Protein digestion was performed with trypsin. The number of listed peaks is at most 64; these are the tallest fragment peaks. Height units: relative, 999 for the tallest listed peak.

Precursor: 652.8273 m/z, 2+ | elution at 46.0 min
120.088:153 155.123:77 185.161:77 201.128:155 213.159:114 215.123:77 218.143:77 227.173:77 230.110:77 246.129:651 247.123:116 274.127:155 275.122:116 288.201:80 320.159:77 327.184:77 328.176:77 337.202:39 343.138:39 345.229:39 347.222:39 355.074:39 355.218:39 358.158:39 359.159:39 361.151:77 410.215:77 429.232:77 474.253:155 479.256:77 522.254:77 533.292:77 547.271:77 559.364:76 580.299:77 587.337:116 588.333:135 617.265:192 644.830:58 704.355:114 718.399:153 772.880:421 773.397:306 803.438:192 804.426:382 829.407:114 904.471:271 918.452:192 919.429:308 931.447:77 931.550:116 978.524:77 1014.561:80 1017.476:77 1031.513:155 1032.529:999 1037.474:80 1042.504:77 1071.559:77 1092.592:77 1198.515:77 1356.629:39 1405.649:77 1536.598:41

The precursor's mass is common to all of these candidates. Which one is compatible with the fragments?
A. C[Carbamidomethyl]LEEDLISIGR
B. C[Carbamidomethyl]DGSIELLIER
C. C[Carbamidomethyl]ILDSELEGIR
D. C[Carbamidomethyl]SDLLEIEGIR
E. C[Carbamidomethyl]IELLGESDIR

Candidate C.

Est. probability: 99%
Marked peaks:
y2+ 288.201
y3+ 345.229
y4+ 474.253
y5+ 587.337
y7+ 803.438
y8+ 918.452
y9+ 1031.513
b2+ 274.127
b9+ 1017.476
a2+ 246.129
internal-ILDS 429.232